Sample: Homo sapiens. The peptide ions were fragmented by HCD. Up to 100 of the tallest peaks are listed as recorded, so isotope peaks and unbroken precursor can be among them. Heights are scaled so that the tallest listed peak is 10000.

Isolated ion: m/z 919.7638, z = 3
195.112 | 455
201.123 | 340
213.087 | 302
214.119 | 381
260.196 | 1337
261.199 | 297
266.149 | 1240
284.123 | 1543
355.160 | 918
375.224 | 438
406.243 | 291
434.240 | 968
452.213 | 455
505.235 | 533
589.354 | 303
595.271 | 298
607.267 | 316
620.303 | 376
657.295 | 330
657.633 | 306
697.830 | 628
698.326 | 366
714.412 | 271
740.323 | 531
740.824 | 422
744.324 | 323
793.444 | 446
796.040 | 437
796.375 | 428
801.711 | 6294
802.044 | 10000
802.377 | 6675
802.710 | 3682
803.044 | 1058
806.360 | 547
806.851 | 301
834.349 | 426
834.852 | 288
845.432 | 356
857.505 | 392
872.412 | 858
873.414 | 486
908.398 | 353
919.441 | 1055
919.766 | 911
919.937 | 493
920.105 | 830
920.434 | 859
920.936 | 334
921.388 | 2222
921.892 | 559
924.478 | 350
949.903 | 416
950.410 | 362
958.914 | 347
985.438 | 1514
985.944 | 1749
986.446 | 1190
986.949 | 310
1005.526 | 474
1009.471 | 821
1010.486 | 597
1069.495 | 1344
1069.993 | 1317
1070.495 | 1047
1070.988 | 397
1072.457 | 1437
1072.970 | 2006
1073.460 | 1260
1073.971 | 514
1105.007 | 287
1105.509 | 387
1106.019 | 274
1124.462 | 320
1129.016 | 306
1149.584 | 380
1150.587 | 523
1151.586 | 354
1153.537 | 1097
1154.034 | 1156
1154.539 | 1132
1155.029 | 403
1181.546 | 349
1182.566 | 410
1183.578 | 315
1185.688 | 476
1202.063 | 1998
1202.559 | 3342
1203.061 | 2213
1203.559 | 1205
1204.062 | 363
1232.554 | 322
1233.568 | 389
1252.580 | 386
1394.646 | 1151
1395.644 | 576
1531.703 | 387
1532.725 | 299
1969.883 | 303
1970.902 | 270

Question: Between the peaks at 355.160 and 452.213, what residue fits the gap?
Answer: Gap 97.053: proline (P), residue mass 97.053.

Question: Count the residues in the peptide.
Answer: Length: 26 residues.

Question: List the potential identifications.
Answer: GEPAPPAPAPPEDHPDEEMGFTIDIK, probability 99%

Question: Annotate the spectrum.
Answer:
mz,ion
260.20,y2
261.20,y2 13C
266.15,int(PAP)
284.12,b3
355.16,b4
375.22,y3
434.24,int(PAPPA)
452.21,b5
589.35,y5
607.27,int(PAPPED)
620.30,b7
697.83,y12(2+)
698.33,y12(2+) 13C
793.44,y7
908.40,b18-18(2+)
919.77,precursor(3+)
920.11,precursor(3+) 13C
920.43,precursor(3+) 13C2
924.48,y8
985.44,y17(2+)
985.94,y17(2+) 13C
986.45,y17(2+) 13C2
986.95,y17(2+) 13C3
1069.50,y19(2+)
1069.99,y19(2+) 13C
1070.50,y19(2+) 13C2
1070.99,y19(2+) 13C3
1105.01,y20(2+)
1105.51,y20(2+) 13C
1106.02,y20(2+) 13C2
1153.54,y21(2+)
1154.03,y21(2+) 13C
1154.54,y21(2+) 13C2
1182.57,y10
1183.58,y10 13C
1202.06,y22(2+)
1202.56,y22(2+) 13C
1203.06,y22(2+) 13C2
1203.56,y22(2+) 13C3
1394.65,y12
1395.64,y12 13C
1531.70,y13
1969.88,y17
1970.90,y17 13C

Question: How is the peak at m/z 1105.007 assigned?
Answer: What appears at m/z 1105.007 is y20(2+), namely the last 20 residues (APAPPEDHPDEEMGFTIDIK), charge 2+.

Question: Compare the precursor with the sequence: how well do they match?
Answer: Error +2.0 ppm vs. calculated m/z 919.7619.